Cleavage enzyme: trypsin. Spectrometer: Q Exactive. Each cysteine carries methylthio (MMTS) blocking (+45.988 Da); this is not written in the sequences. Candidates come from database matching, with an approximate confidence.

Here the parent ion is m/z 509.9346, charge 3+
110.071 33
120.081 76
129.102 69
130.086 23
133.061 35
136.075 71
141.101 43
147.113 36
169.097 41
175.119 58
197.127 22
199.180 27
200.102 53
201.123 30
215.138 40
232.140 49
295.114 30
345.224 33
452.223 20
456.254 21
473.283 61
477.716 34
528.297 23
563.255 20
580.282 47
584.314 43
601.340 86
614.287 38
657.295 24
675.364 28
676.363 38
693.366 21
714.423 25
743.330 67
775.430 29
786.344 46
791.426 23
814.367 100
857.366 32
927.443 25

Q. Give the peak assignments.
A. y1 (175.119) | a2 (201.123) | y2 (232.140) | y3 (345.224) | y4-NH3 (456.254) | y4 (473.283) | y5-NH3 (584.314) | y5 (601.340) | b5 (614.287) | y6 (714.423) | b6 (743.330) | b7 (814.367) | b8 (927.443)

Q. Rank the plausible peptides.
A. {"DLRNDEALQQLGR": 0.99}

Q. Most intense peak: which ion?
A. The peak at m/z 814.367 is the ion b7, which here means the first 7 residues (DLRNDEA), charge 1+.

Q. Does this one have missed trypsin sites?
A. 1: after R3.

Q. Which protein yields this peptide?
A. Ubiquitin fusion degradation protein 4 (UFD4, P33202), residues 1085 to 1097.

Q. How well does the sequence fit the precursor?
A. The calculated m/z is 509.9340, so the error is +1.2 ppm.